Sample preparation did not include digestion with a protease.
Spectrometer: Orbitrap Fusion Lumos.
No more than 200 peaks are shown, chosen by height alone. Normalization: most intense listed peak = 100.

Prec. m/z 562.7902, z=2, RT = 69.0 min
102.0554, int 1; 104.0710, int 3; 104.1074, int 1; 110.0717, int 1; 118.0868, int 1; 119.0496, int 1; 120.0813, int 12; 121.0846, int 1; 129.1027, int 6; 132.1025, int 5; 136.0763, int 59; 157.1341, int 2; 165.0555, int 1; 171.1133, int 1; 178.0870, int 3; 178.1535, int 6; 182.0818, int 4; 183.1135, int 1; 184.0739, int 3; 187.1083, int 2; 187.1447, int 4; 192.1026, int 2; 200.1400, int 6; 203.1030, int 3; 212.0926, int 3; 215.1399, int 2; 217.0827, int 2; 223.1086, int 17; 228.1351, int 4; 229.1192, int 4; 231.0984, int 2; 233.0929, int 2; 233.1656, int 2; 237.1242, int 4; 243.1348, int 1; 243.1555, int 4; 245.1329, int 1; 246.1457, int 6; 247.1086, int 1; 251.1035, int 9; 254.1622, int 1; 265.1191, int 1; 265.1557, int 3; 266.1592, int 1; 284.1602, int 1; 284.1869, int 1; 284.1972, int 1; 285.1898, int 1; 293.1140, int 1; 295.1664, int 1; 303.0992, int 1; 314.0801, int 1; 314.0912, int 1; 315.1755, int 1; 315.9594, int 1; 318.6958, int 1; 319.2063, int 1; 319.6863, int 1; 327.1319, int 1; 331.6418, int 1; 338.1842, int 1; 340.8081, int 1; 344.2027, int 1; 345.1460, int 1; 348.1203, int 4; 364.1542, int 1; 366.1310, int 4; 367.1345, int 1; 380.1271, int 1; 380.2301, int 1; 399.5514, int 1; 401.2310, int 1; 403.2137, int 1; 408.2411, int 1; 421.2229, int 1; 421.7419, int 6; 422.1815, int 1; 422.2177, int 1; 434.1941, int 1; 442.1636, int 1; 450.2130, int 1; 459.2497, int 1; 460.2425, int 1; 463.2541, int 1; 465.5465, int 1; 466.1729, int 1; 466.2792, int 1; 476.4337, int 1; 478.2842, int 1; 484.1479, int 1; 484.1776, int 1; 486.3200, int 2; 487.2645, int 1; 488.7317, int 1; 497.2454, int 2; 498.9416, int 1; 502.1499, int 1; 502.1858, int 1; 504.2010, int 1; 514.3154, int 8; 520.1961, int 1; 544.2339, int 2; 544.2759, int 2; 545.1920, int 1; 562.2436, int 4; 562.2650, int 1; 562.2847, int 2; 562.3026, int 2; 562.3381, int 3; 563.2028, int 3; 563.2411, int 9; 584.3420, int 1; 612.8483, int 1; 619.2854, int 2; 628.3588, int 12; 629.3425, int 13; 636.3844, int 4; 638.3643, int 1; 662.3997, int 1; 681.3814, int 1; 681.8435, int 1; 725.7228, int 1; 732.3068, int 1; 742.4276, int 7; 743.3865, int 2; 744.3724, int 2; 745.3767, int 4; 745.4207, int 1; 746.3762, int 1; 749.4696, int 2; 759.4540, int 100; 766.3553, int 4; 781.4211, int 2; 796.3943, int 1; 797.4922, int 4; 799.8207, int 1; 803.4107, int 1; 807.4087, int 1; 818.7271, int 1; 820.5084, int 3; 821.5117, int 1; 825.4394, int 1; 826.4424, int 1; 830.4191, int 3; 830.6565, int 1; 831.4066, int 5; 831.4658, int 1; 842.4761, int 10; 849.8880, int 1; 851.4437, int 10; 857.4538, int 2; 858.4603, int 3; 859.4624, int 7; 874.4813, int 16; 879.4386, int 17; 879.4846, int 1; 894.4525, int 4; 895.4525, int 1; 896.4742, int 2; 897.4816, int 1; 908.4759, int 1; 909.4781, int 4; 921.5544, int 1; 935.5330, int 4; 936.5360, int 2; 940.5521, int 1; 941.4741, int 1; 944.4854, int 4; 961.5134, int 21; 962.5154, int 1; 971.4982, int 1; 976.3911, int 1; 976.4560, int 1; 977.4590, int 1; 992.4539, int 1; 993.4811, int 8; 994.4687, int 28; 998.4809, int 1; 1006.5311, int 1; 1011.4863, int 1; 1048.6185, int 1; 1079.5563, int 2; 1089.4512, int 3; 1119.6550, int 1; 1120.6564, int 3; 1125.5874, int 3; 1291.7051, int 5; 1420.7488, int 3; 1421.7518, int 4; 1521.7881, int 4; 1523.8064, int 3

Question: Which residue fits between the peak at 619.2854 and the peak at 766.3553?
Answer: Observed 147.0699, residue mass 147.0684, matched to phenylalanine (F).

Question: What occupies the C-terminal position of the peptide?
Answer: Leucine or isoleucine, i.e. L/I.

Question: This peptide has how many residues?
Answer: A total of 9 residues.

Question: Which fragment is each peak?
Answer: 120.0813 (immonium F), 121.0846 (immonium F M+1), 132.1025 (y1), 136.0763 (immonium Y), 223.1086 (a2), 228.1351 (y2-H2O), 229.1192 (y2-NH3), 233.0929 (b2-H2O), 246.1457 (y2), 251.1035 (b2), 254.1622 (int PR), 348.1203 (b3-H2O), 366.1310 (b3), 367.1345 (b3 M+1), 380.2301 (y6++), 401.2310 (int PRF), 488.7317 (b8-NH3++), 497.2454 (b8++), 514.3154 (int PRFL), 619.2854 (b5), 628.3588 (int PRFLN), 662.3997 (y5), 742.4276 (y6-NH3), 759.4540 (y6), 766.3553 (b6), 851.4437 (a7), 857.4538 (y7-NH3), 874.4813 (y7), 879.4386 (b7), 944.4854 (y8-NH3), 961.5134 (y8), 962.5154 (y8 M+1), 976.4560 (b8-NH3), 977.4590 (b8-NH3 M+1), 993.4811 (b8)

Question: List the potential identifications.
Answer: YSDPRFLNL
Confidence: 99%

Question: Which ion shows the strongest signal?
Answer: The identity of the m/z 759.4540 peak is y6: the last 6 residues (PRFLNL), charge 1+.

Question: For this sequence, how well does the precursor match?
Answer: The m/z should be 562.7904 in theory, so the error is -0.3 ppm.

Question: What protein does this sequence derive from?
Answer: Mitotic checkpoint serine/threonine-protein kinase BUB1 beta (BUB1B, O60566), residues 116 to 124.